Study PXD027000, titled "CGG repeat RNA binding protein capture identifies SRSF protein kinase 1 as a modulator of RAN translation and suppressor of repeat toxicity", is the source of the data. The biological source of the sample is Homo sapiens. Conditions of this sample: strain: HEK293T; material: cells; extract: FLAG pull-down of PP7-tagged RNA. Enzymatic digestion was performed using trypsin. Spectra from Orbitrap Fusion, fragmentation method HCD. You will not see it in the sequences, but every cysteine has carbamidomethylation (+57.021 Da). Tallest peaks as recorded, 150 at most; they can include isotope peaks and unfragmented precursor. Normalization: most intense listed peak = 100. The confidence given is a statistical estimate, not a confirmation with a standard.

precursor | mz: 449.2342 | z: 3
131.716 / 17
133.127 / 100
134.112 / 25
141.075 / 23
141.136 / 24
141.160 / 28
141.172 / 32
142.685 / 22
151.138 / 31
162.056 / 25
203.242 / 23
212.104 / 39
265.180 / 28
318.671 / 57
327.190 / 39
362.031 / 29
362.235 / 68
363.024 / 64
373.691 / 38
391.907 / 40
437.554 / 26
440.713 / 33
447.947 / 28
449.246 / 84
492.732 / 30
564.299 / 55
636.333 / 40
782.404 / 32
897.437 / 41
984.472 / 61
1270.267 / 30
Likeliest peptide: K[+4.0251]R[+6.0201]NEDEDSPNK[+4.0251]
ID confidence: very strong
PTMs: a SILAC label on K1, a heavy SILAC label on R2 and a SILAC label on K11
Error: -0.7 ppm
Explained intensity: 56%
Cleavages seen: 6 of 10
Neutral mass: 1344.681 Da
Stretches of unproven order: K1-D5
Explained peaks:
133.127	y1-H2O
134.112	y1-NH3
151.138	y1
212.104	internal PN
265.180	y2
318.671	b5-NH3++
327.190	b5++
362.235	y3
440.713	b7-NH3++
492.732	b8++
564.299	y5
636.333	b5-NH3
782.404	b6
897.437	b7
984.472	b8